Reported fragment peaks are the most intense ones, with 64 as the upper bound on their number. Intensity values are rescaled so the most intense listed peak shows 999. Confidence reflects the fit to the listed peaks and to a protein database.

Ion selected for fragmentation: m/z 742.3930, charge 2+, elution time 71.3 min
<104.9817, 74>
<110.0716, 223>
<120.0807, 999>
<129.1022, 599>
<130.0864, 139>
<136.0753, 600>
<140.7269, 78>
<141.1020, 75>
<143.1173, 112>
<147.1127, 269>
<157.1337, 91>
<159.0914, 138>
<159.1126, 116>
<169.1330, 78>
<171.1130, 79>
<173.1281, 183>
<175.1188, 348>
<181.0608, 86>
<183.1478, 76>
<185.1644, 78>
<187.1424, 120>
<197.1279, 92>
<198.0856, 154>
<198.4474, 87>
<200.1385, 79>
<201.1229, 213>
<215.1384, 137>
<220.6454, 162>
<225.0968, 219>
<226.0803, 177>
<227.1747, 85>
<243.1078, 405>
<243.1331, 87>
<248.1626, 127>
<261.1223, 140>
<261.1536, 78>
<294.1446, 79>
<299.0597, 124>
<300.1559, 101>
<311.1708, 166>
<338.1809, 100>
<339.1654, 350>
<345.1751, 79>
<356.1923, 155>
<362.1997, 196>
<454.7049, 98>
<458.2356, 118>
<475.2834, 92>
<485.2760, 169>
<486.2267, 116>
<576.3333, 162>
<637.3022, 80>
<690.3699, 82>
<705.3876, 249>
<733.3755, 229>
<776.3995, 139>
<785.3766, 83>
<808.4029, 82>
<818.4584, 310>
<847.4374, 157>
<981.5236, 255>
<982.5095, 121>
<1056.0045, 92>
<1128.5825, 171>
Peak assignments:
147.1127 y1+
248.1626 y2+
362.1997 y3+
475.2834 y4+
576.3333 y5+
818.4584 y7+
981.5236 y8+
1128.5825 y9+
243.1078 b2+
356.1923 b3+
129.1022 y1-H2O+
130.0864 y1-NH3+
345.1751 y3-NH3+
225.0968 b2-H2O+
226.0803 b2-NH3+
338.1809 b3-H2O+
339.1654 b3-NH3+
486.2267 b4-NH3+
733.3755 parent-H2O++
187.1424 TL-CO internal
197.1279 TL-H2O internal
215.1384 TL internal
243.1331 LE internal
120.0807 imm F
136.0753 imm Y
What it could be:
- QNLFYLETLNTK, almost certain, 99%
Protein's organism: Homo sapiens; Neutral mass: 1482.771 Da; Stretches of unproven order: Q1-N2, L6-E7

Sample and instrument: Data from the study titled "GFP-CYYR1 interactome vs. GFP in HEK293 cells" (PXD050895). Sample species: Homo sapiens. Recorded for this sample: strain: HEK293; material: cell lysate; extract: GFP-Trap affinity pull-down. The peptides result from digestion with trypsin. Note that the data were acquired on Q Exactive HF-X with HCD fragmentation.